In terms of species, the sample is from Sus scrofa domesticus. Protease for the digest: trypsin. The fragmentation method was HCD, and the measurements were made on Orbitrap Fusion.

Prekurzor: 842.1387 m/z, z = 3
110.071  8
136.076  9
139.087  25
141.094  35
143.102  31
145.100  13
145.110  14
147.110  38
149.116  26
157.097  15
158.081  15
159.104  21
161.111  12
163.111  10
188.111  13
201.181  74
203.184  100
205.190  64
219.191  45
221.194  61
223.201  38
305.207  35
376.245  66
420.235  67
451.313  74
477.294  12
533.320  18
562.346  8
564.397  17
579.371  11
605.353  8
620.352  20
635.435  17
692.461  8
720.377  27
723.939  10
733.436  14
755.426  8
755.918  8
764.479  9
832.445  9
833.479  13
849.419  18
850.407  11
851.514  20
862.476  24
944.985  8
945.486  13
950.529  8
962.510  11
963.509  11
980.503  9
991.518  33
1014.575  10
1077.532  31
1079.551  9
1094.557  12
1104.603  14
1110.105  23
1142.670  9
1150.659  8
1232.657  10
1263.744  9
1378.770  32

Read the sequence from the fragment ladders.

Since the precursor at m/z 842.1387 has charge 3+, its neutral mass is 2523.394 Da.

With water plus a proton (19.018) as the starting point, the y ladder from the C-terminus reads:
y1 451.313: +432.295 = K(+304.21)
y2 564.397: +113.084 = L/I
y3 635.435: +71.038 = A
y4 764.479: +129.044 = E
y5 851.514: +87.035 = S
y6 1014.575: +163.061 = Y
MH+ exceeds the last y ion by 1509.83, corresponding to a gap, left open

The b-ion series, read from the N-terminus, with a start of 1.007 (one proton):
b1 376.245: +375.238 = A with the terminal +304.21
b2 477.294: +101.049 = T
b(n) 850.407: +373.113 = a gap, left open
b(n) 963.509: +113.102 = L/I

b 963.509 plus y 1014.575 differs from the neutral mass plus two protons by 547.32 = a gap that fits D + K(+304.21) (order open)

Together the steps give (itraq8)-AT{373.113}L{547.32}YSEALK(itraq8), with each open stretch written as its mass. Each L may be isoleucine.

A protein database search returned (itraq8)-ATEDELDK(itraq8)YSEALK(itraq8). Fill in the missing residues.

373.113: EDE, 373.112 by calculation
547.32: DK(itraq8), 547.327 by calculation
Total: 2523.384 Da calculated, 2523.394 Da from the precursor.

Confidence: almost certain, 99%
Annotation:
- y1, 451.313
- y2, 564.397
- y3, 635.435
- y4, 764.479
- y5, 851.514
- y6, 1014.575
- y7^2+, 723.939
- b1, 376.245
- b2, 477.294
- b5, 850.407
- b6, 963.509
- b8^2+, 755.918
- b11^2+, 945.486
- imm(Y), 136.076